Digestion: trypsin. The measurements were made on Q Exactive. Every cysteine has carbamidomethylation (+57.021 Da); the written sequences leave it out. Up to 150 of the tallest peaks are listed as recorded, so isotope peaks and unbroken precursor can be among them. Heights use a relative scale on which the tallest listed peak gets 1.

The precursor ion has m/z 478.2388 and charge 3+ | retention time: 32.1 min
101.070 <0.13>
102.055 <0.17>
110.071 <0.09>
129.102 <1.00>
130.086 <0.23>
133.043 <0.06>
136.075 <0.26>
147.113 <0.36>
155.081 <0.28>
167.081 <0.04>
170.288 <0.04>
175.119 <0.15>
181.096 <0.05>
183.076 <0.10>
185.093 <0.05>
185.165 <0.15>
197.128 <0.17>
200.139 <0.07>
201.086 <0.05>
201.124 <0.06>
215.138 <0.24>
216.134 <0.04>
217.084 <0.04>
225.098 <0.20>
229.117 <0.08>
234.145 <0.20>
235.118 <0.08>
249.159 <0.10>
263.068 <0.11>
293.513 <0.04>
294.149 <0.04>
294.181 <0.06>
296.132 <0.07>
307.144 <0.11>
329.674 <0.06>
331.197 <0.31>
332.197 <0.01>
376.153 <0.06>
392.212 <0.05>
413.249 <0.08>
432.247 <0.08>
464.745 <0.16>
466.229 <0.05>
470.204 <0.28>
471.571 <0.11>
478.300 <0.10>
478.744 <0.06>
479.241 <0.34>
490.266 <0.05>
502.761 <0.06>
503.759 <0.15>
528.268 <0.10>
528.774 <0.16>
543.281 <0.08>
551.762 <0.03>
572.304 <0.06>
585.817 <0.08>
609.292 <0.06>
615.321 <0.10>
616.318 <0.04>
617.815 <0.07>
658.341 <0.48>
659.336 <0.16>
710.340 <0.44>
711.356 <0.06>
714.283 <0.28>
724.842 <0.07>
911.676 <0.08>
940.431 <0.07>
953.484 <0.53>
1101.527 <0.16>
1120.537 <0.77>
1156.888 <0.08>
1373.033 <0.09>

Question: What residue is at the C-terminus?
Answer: Lysine, symbol K.

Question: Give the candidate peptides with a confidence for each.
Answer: EALDM[Oxidation]AKPETPSK
Confidence: 0.99

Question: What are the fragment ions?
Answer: 147.11 -> y1, 234.15 -> y2, 331.20 -> y3, 432.25 -> y4, 658.34 -> y6, 329.67 -> y6(2+), 502.76 -> y9(2+), 201.09 -> b2, 551.76 -> b10(2+), 129.10 -> y1-H2O, 130.09 -> y1-NH3, 216.13 -> y2-H2O, 543.28 -> y5-H2O, 1101.53 -> y10-H2O, 183.08 -> b2-H2O, 102.06 -> a1, 376.15 -> internal LDM[Oxidation], 332.20 -> y3 M+1

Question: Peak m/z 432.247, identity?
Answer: The ion at m/z 432.247 is y4, corresponding to the last 4 residues (TPSK), charge 1+.